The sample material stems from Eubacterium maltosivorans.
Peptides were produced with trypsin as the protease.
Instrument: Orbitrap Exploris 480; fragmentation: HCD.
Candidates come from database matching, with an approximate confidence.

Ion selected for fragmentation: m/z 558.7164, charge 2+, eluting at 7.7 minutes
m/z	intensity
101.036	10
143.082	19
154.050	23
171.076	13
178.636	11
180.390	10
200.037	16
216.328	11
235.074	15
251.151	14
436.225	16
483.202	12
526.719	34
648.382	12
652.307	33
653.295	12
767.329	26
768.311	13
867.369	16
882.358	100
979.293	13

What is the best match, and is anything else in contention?
SM[Oxidation]DDSEFNR, probability 99%

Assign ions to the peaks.
436.23 y3
652.31 y5
767.33 y6
882.36 y7
235.07 b2
171.08 b2-CH4SO
526.72 prec-CH4SO++

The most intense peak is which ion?
You are looking at y7 at m/z 882.358, which corresponds to the last 7 residues (DDSEFNR), charge 1+.

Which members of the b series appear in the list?
b2.

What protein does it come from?
Large ribosomal subunit protein uL23 (rplW, A0A4P9C8C2), residues 17 to 25.